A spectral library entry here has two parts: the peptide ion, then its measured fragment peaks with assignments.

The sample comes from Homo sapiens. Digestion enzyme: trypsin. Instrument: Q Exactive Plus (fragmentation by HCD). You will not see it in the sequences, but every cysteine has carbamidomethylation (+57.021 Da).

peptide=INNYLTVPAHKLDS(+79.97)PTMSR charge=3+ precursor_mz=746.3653
110.072	23 [imm. H]
129.102	23
136.076	26 [imm. Y]
157.097	21
183.113	21
185.092	28
211.108	19 [b2-NH3]
224.103	99
228.134	74 [b2]
229.093	32 [internal-NN]
250.118	29 [internal-NY-CO]
254.113	25
278.114	16 [internal-NY]
329.193	25
342.177	42 [b3]
392.156	29 [internal-NNY]
434.252	18 [internal-PAHK]
443.193	22
460.218	19
505.239	16 [b4]
541.768	18
542.270	55
577.291	24 [y10-H3PO4^2+]
591.291	76 [y5]
605.291	75
660.312	19 [y6-H3PO4]
661.337	100 [y12-H3PO4^2+]
662.350	24
697.334	47
710.326	73 [y12^2+]
761.396	27 [y14-H3PO4^2+]
810.385	17 [y14^2+]
817.934	38 [y15-H3PO4^2+]
866.925	17 [y15^2+]
888.421	26 [y8-H3PO4]
985.475	38
986.483	75
1083.534	17
1140.551	24
1321.673	25 [y12-H3PO4]
Certainty: near certain

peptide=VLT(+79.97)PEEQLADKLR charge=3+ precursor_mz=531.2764
102.055	38 [imm. E]
120.081	75
127.608	18
129.102	41
145.566	17
145.589	19
153.103	22
154.313	16
175.119	100 [y1]
181.096	31
185.165	39 [a2]
199.107	24 [internal-PE-CO]
213.159	25 [b2]
227.102	35 [internal-PE]
265.179	17
272.131	22
288.202	32 [y2]
310.140	37
416.299	68 [y3]
600.318	23
602.361	45 [y5]
641.341	34 [y11-H3PO4^2+]
650.299	20
715.443	27 [y6]
972.534	31 [y8]
1192.255	22
Certainty: near certain